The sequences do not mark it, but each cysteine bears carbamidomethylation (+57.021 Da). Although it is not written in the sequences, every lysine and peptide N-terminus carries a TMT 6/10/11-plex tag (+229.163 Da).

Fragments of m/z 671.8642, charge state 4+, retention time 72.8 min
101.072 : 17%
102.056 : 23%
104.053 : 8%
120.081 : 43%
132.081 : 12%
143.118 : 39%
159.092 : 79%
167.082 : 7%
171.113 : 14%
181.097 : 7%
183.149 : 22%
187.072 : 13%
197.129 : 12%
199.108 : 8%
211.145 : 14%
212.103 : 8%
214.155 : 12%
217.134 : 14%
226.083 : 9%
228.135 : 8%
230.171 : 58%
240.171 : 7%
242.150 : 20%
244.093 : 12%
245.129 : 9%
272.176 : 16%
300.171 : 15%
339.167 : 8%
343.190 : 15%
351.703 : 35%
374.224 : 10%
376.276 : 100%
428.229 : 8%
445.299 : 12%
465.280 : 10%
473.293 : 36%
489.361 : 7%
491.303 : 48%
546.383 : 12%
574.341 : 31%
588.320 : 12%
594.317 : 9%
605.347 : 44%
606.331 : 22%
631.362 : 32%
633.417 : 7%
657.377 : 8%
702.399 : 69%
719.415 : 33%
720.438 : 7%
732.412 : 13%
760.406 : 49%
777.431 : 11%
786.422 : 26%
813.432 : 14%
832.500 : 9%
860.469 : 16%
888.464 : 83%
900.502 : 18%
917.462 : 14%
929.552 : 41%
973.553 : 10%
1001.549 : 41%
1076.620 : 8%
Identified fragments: y1 +K at 376.276, y2 +D at 491.303, y3 +N at 605.347, y4 +P at 702.399, y4++ at 351.703, y6 +PT at 900.502, b2 +SG at 374.224, b3 +V at 473.293, b4 +T at 574.341, b5 +G at 631.362, b6 +E at 760.406, b7 +Q at 888.464, b8 +I at 1001.549, y3-NH3 at 588.320, y4-NH3++ at 343.190, y5-NH3 at 786.422, a3 at 445.299, a6 at 732.412, a7 at 860.469, a8 at 973.553, int. PT-CO at 171.113, int. PT-H2O at 181.097, int. GE at 187.072, int. PT at 199.108, int. PN at 212.103, int. QI-CO at 214.155, int. NE-H2O at 226.083, int. IN at 228.135, int. QI at 242.150, int. NE at 244.093, int. IW-CO at 272.176, int. IW at 300.171, int. QIW at 428.229, imm(Q) at 101.072, imm(E) at 102.056, imm(W) at 159.092, whole tag at 230.171
Candidate: SGVTGEQIWLQINEPTPNDK 99%
Mods: only the fixed ones
Monoisotopic mass: 2683.4223 Da
Intensity explained: 72%
Bond coverage: 12 of 19
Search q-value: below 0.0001
Residues whose order the peaks leave open: S1-G2, W9-E14, P15-T16

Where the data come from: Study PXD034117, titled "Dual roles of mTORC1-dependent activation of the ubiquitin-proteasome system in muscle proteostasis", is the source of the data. This one is from Mus musculus. The peptides come from proteins digested with trypsin. What were the spectra measured on? Q Exactive HF.